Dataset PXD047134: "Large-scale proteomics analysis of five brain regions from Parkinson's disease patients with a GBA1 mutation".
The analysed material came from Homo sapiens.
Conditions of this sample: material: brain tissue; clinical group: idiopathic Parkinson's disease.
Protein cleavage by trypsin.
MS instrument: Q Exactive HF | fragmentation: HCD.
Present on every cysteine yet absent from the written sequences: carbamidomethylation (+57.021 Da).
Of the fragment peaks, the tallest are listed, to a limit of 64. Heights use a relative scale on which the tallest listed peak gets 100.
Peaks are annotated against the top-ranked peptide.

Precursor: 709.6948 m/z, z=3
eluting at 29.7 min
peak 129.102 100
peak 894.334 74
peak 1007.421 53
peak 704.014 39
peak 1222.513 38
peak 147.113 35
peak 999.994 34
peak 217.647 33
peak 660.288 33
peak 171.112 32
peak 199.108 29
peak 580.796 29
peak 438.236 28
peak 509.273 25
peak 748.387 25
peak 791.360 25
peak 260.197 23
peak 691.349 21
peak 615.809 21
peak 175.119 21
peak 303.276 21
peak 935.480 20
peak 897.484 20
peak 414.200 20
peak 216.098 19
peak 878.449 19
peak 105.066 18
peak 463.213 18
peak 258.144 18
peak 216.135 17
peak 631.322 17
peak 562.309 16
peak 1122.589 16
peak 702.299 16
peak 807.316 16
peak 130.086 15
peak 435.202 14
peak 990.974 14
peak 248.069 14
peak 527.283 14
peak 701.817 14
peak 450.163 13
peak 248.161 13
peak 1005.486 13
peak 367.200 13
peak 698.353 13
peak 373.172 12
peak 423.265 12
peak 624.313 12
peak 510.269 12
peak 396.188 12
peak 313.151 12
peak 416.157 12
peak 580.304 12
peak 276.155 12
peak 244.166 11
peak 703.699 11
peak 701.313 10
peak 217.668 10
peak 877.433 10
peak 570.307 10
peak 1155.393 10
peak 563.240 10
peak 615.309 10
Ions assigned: 129.10: y1-H2O | 130.09: y1-NH3 | 147.11: y1 | 258.14: b2 | 276.16: y2 | 373.17: b3 | 562.31: y5 | 615.81: y11++ | 691.35: y6 | 703.70: precursor-H2O+++ | 704.01: precursor-NH3+++ | 748.39: y7 | 877.43: y8 | 897.48: b8 | 935.48: y17++ | 990.97: b18++ | 999.99: y18++ | 1005.49: y9 | 1122.59: b10
Plausible peptides:
1) KEDLRPSAPQQEGEASKEK | confident, 99%
Modifications: none | Formula: C88H147N27O34 | Calculated monoisotopic mass: 2126.0604 Da | Intensity explained: 34% | Bond coverage: 11 of 18 | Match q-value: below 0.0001 | From protein: Gamma-synuclein (SNCG, O76070) | Precursor neutral mass: 2126.063 Da | Order not fixed by the main ion series: L4-A8, P9-Q10, A15-K17